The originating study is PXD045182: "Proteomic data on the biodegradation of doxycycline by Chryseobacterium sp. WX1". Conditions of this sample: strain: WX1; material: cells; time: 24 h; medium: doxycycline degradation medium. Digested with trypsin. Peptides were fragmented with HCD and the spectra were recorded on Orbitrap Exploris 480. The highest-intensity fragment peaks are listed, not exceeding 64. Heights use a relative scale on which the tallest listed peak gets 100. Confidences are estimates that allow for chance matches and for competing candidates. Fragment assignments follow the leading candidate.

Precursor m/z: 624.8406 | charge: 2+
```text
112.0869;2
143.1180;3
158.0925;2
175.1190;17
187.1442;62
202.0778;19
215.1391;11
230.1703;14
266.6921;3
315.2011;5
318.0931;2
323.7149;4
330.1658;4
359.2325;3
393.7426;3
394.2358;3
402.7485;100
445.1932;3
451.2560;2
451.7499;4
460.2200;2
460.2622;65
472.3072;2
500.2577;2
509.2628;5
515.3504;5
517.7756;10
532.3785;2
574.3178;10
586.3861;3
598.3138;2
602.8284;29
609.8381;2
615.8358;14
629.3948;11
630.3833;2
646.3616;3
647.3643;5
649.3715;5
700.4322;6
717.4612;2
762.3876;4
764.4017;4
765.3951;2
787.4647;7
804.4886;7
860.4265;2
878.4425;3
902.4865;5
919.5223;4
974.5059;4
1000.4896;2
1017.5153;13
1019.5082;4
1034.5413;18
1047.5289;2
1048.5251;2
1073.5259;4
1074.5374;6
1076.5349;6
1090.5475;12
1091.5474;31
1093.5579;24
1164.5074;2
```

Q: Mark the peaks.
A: 175.1190 [y1], 532.3785 [y2], 717.4612 [y4], 359.2325 [y4++], 804.4886 [y5], 402.7485 [y5++], 919.5223 [y6], 460.2622 [y6++], 1034.5413 [y7], 517.7756 [y7++], 574.3178 [y8++], 215.1391 [b2], 330.1658 [b3], 445.1932 [b4], 158.0925 [y1-NH3], 515.3504 [y2-NH3], 629.3948 [y3-NH3], 700.4322 [y4-NH3], 787.4647 [y5-NH3], 393.7426 [y5-H2O++], 394.2358 [y5-NH3++], 902.4865 [y6-NH3], 451.2560 [y6-H2O++], 451.7499 [y6-NH3++], 1017.5153 [y7-NH3], 509.2628 [y7-NH3++], 187.1442 [a2], 615.8358 [p-H2O++], 318.0931 [internal DDS], 472.3072 [internal NK[TMT6plex]], 112.0869 [Imm-R-NH3], 230.1703 [tag ion]

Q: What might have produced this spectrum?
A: TLDDSANK[TMT6plex]R
Reliability: 0.99
Other candidates: -

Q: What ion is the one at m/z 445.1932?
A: The peak at m/z 445.1932 is b4: the first 4 residues (TLDD), charge 1+.